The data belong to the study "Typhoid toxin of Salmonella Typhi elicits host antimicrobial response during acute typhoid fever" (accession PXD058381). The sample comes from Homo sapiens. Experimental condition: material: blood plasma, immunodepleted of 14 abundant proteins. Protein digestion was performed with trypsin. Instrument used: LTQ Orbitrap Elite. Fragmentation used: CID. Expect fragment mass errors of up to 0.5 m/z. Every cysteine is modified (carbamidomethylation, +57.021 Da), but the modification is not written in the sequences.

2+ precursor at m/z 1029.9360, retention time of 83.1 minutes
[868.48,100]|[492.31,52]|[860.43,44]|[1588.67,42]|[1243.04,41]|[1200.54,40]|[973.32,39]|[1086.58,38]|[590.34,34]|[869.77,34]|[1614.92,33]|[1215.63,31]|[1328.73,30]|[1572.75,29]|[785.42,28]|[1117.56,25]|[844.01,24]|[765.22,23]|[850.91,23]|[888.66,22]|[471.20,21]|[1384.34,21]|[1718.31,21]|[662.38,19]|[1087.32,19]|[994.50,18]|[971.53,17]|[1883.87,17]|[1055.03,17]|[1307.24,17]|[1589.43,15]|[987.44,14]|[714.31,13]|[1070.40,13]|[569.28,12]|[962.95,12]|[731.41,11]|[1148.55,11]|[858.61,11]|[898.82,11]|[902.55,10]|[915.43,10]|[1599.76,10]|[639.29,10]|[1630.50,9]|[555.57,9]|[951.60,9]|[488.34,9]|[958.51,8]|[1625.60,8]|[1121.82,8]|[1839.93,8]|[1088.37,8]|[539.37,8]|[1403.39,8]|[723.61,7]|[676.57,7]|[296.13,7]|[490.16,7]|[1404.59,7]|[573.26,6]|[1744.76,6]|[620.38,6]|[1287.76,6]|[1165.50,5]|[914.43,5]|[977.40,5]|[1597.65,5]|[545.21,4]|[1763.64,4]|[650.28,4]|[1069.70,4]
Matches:
1. CYFPYLEN(deam)GYNQNYGR [0.75]
2. CYFPYLENGYN(deam)QNYGR [0.05]
3. CYFPYLENGYNQN(deam)YGR [0.05]
4. something unlisted [0.15]
Explained peaks, assuming the first:
  296.13 a2
  471.20 b3
  492.31 y4-NH3
  620.38 y5-NH3
  731.41 b5
  868.48 y14++
  914.43 y7
  971.53 y8
  973.32 b7
  1070.40 b8-H2O
  1086.58 y9
  1117.56 a9
  1215.63 y10
  1328.73 y11
  1588.67 y13